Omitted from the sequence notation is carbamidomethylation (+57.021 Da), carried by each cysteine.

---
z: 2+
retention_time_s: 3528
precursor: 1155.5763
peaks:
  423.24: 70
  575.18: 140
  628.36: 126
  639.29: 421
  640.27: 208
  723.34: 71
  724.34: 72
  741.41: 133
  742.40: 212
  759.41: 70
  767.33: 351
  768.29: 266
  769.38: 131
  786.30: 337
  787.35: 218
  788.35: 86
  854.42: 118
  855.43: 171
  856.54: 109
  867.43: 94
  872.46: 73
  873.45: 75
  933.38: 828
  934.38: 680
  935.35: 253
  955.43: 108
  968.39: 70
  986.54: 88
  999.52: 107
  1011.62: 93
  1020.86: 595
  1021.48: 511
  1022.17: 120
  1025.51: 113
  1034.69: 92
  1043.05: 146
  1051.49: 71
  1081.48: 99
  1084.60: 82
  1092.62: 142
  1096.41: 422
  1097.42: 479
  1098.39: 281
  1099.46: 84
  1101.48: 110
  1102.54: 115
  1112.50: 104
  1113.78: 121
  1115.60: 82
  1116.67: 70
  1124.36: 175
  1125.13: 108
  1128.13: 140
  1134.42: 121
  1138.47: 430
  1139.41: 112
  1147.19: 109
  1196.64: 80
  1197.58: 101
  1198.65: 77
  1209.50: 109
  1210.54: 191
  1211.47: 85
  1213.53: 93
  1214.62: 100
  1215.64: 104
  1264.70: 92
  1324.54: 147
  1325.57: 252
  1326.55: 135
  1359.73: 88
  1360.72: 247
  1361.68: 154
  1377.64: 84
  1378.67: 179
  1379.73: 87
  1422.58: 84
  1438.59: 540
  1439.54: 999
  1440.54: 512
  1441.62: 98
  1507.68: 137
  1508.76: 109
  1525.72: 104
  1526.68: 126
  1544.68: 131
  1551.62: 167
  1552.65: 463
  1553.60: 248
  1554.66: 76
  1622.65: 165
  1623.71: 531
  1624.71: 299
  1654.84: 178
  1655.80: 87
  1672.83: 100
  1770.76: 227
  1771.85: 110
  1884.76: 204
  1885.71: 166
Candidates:
1) IITVNFAINDLYFFSEM[+15.9949]EK, 99%
Elemental formula: C108H160N22O32S; Precursor mass error: +3.9 ppm; Cleavages seen: 10 of 18
Annotation:
423.24: y3
639.29: y5
786.30: y6
933.38: y7
1096.41: y8
1209.50: y9
1324.54: y10
1438.59: y11
1551.62: y12
1622.65: y13
759.41: b7
872.46: b8
986.54: b9
1101.48: b10
1214.62: b11
1377.64: b12
767.33: y12-H2O^2+
741.41: b7-H2O
742.40: b7-NH3
854.42: b8-H2O
855.43: b8-NH3
968.39: b9-H2O
1084.60: b10-NH3
1196.64: b11-H2O
1197.58: b11-NH3
1359.73: b12-H2O
1360.72: b12-NH3
1507.68: b13-NH3
1654.84: b14-NH3
640.27: y5 isotope
787.35: y6 isotope
856.54: b8-NH3 isotope
1198.65: b11-NH3 isotope
1361.68: b12-NH3 isotope
1508.76: b13-NH3 isotope
1655.80: b14-NH3 isotope

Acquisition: The sample: run type: standard; material: synthetic tryptic peptide pool. Precursors were fragmented using CID; instrument: Orbitrap Fusion ETD. Expect fragment mass errors of up to 0.5 m/z. Sample: chemically synthesised peptides.